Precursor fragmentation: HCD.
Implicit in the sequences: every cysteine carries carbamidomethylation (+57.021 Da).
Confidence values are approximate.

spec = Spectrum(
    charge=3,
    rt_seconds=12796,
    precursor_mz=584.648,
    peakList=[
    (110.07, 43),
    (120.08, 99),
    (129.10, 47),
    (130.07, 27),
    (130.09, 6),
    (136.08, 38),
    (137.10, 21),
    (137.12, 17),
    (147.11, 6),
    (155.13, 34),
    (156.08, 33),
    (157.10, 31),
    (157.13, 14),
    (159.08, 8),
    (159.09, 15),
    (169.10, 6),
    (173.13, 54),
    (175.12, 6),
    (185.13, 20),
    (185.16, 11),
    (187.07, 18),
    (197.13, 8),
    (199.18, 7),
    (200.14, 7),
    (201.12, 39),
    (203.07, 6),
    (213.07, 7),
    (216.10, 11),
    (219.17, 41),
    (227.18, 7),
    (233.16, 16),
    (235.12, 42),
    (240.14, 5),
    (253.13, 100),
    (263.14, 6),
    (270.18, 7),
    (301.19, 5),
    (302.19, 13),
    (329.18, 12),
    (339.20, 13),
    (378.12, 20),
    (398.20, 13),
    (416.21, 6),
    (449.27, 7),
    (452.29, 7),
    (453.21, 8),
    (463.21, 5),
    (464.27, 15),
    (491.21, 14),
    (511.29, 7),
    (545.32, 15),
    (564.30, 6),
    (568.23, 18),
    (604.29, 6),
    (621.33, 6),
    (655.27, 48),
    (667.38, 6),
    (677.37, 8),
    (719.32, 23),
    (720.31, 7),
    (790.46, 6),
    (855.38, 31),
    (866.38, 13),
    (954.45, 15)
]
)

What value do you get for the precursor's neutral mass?
1750.922 Da, the result of (m/z minus 1.00728) times 3.

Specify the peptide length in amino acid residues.
18 residues.

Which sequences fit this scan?
GVLSLSGAIVSLSDEAPH
Conf.: 99%

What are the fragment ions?
110.07 immonium H, 129.10 a2, 156.08 y1, 157.10 b2, 216.10 int SGA, 235.12 y2-H2O, 253.13 y2, 270.18 b3, 329.18 int LSGA, 339.20 b4-H2O, 452.29 b5-H2O, 453.21 y4, 568.23 y5, 655.27 y6, 667.38 b8-H2O, 855.38 y8, 954.45 y9